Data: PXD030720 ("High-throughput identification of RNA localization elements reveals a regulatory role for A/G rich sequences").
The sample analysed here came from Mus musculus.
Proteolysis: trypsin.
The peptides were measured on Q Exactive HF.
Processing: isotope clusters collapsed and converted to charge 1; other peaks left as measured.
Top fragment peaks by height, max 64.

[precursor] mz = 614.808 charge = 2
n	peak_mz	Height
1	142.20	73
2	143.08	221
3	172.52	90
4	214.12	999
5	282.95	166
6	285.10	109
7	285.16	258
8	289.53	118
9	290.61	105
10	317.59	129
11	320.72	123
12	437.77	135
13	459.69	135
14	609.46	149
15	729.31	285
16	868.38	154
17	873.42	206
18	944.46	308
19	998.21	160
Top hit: AAAAAAAAQM(+15.99)HTK [highly likely]
Modifications: oxidation on M10; Bond coverage: 4 of 12; Source protein: Microtubule cross-linking factor 3 (Mtcl3, Q6NZL0); Location: 268-280; Species: Mus musculus; Observed mass: 1227.601 Da
Peak identities:
- 873.42: y8
- 944.46: y9 +A
- 143.08: b2 +AA
- 214.12: b3 +A
- 285.16: b4 +A
- 285.10: int(M(+15.99)H)